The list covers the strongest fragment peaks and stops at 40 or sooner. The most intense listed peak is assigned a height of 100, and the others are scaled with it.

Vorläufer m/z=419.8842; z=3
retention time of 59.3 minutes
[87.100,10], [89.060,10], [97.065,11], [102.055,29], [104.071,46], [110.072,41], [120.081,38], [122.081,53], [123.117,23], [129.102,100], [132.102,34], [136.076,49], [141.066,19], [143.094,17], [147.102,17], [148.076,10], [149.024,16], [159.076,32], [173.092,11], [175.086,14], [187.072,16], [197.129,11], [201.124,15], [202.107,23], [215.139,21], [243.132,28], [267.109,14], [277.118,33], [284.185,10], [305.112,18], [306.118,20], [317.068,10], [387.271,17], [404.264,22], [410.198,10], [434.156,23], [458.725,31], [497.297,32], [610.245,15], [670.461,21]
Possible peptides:
  LEVPHFHHEL (probable, 90%)
Molecular formula: C59H84N16O15
Calculated mass: 1256.6302 Da
Intensity explained: 24%
Source protein: Programmed cell death protein 4 (PDCD4, Q53EL6)
Residues: 354-363
Order taken from the database: L1-E2, H5-E9
Fragment annotation:
102.055: Imm-E
110.072: Imm-H
120.081: Imm-F
132.102: y1
215.139: a2
243.132: b2
410.198: y6^2
458.725: y7^2

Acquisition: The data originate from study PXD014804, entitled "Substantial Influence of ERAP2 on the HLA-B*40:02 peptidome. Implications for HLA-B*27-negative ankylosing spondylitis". Sample organism: Homo sapiens. Experimental condition: strain: HMy2.C1R transfected with HLA-B*40:02; material: B lymphoblastoid cells; extract: HLA class I-bound peptides (W6/32 immunoaffinity, acid elution). Digestion enzyme: none used. The peptide ions were fragmented by HCD; the mass spectrometer was Q Exactive.